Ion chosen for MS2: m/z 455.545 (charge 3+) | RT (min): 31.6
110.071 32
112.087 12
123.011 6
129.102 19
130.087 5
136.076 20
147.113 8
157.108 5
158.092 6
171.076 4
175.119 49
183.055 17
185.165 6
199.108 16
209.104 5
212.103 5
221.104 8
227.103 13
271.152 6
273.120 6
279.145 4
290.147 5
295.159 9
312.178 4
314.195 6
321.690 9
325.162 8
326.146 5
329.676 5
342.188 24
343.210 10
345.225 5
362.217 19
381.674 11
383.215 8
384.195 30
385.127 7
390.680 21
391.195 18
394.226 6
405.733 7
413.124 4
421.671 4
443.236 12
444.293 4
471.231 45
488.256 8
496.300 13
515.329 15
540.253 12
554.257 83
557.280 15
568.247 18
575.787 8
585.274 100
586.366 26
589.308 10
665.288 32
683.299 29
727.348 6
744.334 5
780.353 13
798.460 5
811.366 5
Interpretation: RNAENPEYTDR
Est. probability: 0.99
Chemical formula: C55H85N19O22
Calculated mass: 1363.6117 Da
Cleavages seen: 9 of 10
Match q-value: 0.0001
Protein: Lysine--tRNA ligase (lysS, A0A857DGK2)
Neutral mass: 1363.613 Da
Annotated peaks:
  112.087 imm(R-NH3)
  136.076 imm(Y)
  157.108 y1-H2O
  158.092 y1-NH3
  175.119 y1
  199.108 internal-PE-CO
  212.103 internal-NP
  227.103 internal-PE
  271.152 b2
  273.120 y2-NH3
  290.147 y2
  314.195 a3
  325.162 b3-NH3
  342.188 b3
  381.674 y6-H2O++
  390.680 y6++
  391.195 y3
  443.236 a4
  471.231 b4
  554.257 y4
  557.280 a5
  568.247 b5-NH3
  585.274 b5
  683.299 y5
  780.353 y6
  811.366 b7

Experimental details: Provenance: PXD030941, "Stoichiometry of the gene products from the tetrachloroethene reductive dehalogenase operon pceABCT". The origin of the sample is Dehalobacter restrictus. The protein sample was treated with trypsin for digestion. Fragmentation was carried out by HCD, with Orbitrap Exploris 480 as the instrument.